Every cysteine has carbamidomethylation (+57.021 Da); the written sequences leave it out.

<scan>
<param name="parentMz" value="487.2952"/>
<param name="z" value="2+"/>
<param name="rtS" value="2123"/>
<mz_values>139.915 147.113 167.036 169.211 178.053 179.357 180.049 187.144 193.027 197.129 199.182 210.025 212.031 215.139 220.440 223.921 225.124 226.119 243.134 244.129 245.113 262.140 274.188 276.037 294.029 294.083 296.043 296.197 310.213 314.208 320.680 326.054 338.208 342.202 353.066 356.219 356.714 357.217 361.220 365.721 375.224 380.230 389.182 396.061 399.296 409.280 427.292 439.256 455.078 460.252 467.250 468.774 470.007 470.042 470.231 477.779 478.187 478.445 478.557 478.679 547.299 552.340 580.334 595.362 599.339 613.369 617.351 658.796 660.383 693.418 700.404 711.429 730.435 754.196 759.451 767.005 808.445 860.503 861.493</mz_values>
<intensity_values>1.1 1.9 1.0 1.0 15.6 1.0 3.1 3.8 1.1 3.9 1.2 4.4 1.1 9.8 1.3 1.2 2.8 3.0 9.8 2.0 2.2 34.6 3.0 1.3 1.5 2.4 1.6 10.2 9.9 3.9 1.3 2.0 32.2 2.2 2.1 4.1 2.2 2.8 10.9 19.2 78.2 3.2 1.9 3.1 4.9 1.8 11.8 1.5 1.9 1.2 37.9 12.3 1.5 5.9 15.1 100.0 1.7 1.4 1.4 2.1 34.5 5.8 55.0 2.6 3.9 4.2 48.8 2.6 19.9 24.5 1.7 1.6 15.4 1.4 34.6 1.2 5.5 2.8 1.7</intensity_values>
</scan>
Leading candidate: LTVLWSVR - 0.99
Mods: none; Mass error: +0.2 ppm; Matched intensity: 22%; Bond coverage: 6 of 7; Species: Staphylococcus aureus; Specificity: one end was not made by the enzyme; Order not fixed by the main ion series: V7-R8
What each peak is:
- y2, 274.188
- y3, 361.220
- y4, 547.299
- y5, 660.383
- y6, 759.451
- y6²⁺, 380.230
- y7, 860.503
- b2, 215.139
- b3, 314.208
- b4, 427.292
- b5, 613.369
- b6, 700.404
- b2-H2O, 197.129
- b3-H2O, 296.197
- b4-H2O, 409.280
- b5-H2O, 595.362
- a2, 187.144
- a4, 399.296

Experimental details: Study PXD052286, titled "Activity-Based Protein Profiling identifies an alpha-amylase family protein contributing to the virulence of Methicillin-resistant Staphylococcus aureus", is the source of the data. The sample is from Staphylococcus aureus. Recorded for this sample: strain: USA300 JE2; material: cells; medium: tryptic soy agar with 100 mM MgCl2; time: 24 h growth; extract: streptavidin enrichment of probe-labelled proteins. Digestion was done with trypsin. The fragmentation method was CID, and the measurements were made on LTQ Orbitrap.